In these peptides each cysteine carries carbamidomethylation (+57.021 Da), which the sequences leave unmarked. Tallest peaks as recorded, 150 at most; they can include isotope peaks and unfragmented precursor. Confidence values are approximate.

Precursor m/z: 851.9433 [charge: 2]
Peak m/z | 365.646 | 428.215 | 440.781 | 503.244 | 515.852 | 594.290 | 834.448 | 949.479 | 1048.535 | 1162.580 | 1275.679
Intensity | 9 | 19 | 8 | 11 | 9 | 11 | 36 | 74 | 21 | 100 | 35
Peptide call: IADQLNVDAFLEQAR, probability 90%
Modifications: none
Share of listed intensity explained: 86%
Neutral mass: 1701.872 Da
Specificity: one end was not made by the enzyme
Peak assignments: y7 (834.448), y8 (949.479), y9 (1048.535), y10 (1162.580), y11 (1275.679), b4 (428.215)

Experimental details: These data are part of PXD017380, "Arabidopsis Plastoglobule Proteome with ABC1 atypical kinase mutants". Source organism: Arabidopsis thaliana. Sample details: strain: Col-0; time: 2.5 weeks growth; medium: soil, 16 hour photoperiod. The digestion used trypsin. The measurements were made on Q Exactive.